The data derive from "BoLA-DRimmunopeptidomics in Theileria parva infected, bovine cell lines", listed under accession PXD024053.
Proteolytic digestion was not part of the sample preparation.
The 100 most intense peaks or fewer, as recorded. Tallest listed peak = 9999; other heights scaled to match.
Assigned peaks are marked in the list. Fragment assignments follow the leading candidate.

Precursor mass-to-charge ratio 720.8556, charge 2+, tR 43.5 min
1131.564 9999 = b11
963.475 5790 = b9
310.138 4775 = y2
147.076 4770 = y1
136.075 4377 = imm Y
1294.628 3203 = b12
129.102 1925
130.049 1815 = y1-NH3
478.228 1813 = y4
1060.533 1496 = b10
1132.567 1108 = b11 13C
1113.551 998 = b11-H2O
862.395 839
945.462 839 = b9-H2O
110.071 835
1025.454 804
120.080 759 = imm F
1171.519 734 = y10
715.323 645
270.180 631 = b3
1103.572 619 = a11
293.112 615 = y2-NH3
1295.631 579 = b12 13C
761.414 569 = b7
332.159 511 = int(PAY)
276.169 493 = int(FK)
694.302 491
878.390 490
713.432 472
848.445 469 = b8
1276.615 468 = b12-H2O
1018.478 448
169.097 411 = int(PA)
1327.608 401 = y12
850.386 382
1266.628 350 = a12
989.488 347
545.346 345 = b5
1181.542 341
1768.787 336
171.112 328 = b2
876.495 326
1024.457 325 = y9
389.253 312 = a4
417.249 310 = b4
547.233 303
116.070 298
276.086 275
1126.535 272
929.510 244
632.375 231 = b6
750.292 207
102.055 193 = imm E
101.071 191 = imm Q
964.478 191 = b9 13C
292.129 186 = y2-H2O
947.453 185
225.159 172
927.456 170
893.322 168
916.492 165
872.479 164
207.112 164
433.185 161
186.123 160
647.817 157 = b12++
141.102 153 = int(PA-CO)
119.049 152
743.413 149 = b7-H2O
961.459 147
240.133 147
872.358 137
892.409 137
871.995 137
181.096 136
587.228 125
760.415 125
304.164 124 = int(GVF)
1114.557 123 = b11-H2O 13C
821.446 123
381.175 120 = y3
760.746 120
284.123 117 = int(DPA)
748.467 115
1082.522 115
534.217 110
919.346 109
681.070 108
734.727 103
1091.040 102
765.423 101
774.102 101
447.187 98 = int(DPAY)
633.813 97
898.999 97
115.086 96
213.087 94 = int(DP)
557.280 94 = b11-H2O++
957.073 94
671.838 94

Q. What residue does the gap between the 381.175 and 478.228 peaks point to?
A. Delta = 97.053; match: proline (P) (residue mass 97.053).

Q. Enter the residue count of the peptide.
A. Its length is 13 residues.

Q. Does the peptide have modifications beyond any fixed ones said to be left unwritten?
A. Modifications to report: none.

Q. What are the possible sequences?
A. IGVFKSESDPAYQ
Probability: 99%
Close rivals: none

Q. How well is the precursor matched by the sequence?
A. The theoretical m/z is 720.8539, which gives an error of +2.3 ppm.

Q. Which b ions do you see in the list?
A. b2, b3, b4, b5, b6, b7, b8, b9, b10, b11 and b12.

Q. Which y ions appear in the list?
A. y1, y2, y3, y4, y9, y10 and y12.

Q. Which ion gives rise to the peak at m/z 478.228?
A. The ion at m/z 478.228 is y4, corresponding to the last 4 residues (PAYQ), charge 1+.